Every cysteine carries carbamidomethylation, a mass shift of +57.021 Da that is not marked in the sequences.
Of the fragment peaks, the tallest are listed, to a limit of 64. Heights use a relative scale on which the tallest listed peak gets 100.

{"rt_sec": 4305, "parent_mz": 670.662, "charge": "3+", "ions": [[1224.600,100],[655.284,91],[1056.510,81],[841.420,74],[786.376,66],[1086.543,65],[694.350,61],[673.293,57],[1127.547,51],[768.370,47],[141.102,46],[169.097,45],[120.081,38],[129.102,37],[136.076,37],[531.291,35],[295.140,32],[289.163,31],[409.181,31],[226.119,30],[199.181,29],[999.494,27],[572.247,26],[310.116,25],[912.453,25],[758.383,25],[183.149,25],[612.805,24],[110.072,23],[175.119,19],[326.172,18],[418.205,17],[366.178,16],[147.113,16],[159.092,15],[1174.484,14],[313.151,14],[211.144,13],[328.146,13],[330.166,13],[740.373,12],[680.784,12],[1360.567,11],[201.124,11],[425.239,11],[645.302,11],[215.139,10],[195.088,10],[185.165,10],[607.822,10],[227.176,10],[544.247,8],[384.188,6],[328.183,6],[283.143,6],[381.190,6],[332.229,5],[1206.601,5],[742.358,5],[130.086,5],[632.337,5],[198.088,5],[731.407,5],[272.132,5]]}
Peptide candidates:
  HGDVYTIPAGSAFYLENR 99%
Modifications: none | Molecular formula: C91H132N24O28 | Calculated mass: 2008.9643 Da | Bonds covered: 16 of 17 | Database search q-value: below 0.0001 | Organism: Solanum lycopersicum
Annotated peaks: 110.072 is imm(H); 120.081 is imm(F); 136.076 is imm(Y); 141.102 is internal PA-28; 169.097 is internal PA; 175.119 is y1; 183.149 is internal IP-28; 195.088 is b2; 211.144 is internal IP; 215.139 is internal TI; 226.119 is internal PAG; 272.132 is y2-17; 289.163 is y2; 310.116 is b3; 313.151 is internal PAGS; 328.146 is b6-18^2; 381.190 is a4; 384.188 is internal PAGSA; 409.181 is b4; 418.205 is y3; 531.291 is y4; 544.247 is a5; 572.247 is b5; 612.805 is y11^2; 645.302 is a6; 655.284 is b6-18; 673.293 is b6; 694.350 is y5; 758.383 is a7; 768.370 is b7-18; 786.376 is b7; 841.420 is y6; 912.453 is y7; 999.494 is y8; 1056.510 is y9; 1127.547 is y10; 1206.601 is y11-18; 1224.600 is y11

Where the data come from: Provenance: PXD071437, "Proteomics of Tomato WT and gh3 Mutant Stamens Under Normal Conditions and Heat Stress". In terms of species, the sample is from Solanum lycopersicum. The sample: strain: Micro-Tom; material: stamens from 10 mm floral buds. The digesting enzyme was trypsin. Acquired on Q Exactive.